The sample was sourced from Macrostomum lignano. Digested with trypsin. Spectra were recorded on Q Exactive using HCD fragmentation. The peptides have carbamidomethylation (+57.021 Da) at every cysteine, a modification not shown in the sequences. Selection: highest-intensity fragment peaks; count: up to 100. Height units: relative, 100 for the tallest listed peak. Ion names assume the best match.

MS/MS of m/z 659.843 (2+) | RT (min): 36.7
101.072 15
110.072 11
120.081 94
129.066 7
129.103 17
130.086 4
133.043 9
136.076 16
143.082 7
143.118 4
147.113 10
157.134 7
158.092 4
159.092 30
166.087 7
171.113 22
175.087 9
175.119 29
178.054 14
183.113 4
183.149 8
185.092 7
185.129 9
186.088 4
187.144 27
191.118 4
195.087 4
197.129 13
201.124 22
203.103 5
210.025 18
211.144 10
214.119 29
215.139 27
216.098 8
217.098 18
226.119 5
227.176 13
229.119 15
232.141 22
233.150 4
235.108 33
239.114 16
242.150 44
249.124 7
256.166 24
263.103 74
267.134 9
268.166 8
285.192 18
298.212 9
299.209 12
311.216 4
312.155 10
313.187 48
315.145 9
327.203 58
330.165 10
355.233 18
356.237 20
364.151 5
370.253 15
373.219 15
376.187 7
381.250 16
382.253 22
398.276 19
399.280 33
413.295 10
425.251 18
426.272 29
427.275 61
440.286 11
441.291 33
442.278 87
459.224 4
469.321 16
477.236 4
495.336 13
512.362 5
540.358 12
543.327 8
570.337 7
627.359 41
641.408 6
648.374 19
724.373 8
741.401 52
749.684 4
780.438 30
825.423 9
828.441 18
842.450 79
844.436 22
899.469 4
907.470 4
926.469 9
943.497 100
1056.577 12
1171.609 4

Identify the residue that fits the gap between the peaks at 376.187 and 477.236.
The step is 101.049; threonine (T) has residue mass 101.048 and matches it.

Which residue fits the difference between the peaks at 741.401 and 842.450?
The distance between the peaks is 101.049, which fits the residue mass of threonine (T), 101.048.

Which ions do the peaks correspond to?
  101.072 immonium Q
  120.081 immonium F
  158.092 y1-NH3
  175.119 y1
  232.141 y2
  235.108 a2
  263.103 b2
  268.166 internal PLG
  312.155 internal DIT-H2O
  330.165 internal DIT
  376.187 b3
  425.251 y4-NH3
  442.278 y4
  459.224 b4-H2O
  477.236 b4
  570.337 y5
  627.359 y6
  724.373 y7-NH3
  741.401 y7
  825.423 y8-NH3
  842.450 y8
  926.469 y9-NH3
  943.497 y9
  1056.577 y10
  1171.609 y11

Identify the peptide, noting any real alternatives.
1. FDITTNGQPLGR (99%)

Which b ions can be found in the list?
b2, b3 and b4.

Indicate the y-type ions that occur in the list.
y1, y2, y4, y5, y6, y7, y8, y9, y10 and y11.

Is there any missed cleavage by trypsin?
Missed cleavages: none.